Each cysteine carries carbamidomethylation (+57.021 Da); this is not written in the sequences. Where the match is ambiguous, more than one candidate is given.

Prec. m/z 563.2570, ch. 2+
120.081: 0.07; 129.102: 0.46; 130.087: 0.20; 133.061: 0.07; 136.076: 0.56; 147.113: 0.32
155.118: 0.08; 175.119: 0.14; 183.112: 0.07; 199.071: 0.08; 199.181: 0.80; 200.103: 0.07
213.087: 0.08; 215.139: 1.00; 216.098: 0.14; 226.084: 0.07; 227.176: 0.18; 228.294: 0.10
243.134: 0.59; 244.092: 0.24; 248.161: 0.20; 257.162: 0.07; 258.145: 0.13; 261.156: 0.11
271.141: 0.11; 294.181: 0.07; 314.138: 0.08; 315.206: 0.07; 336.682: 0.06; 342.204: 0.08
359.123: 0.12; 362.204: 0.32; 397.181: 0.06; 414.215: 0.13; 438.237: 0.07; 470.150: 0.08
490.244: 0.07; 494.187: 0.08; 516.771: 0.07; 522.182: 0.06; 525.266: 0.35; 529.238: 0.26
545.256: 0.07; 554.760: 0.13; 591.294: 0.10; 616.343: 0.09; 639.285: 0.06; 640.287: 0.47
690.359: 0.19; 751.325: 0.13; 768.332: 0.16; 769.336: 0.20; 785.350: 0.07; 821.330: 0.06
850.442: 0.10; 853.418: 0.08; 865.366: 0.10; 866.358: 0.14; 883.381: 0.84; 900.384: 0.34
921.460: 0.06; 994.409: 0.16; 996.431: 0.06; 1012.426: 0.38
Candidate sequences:
* IENEDYNTK: very strong, 99%
Modified residues: none; Elemental formula: C47H72N12O20; Precursor error: +0.8 ppm; Explained intensity: 56%; Bond coverage: 7 of 8; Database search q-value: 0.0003; Organism: Bombyx mori
Interpreted peaks:
147.113,y1 +K
248.161,y2 +T
362.204,y3 +N
525.266,y4 +Y
769.336,y6 +ED
883.381,y7 +N
1012.426,y8 +E
243.134,b2 +IE
129.102,y1-H2O
130.087,y1-NH3
751.325,y6-H2O
865.366,y7-H2O
866.358,y7-NH3
994.409,y8-H2O
215.139,a2
216.098,internal NT
226.084,internal EN-H2O
244.092,internal EN
359.123,internal NED
494.187,internal DYNT
522.182,internal NEDY
136.076,immonium Y

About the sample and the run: The sample is from Bombyx mori. Sample conditions: material: whole animal; time: egg, freshly laid (white); stage: egg. Proteolytic enzyme: trypsin. For these measurements the instrument was Orbitrap Exploris 480 and fragmentation was done by HCD.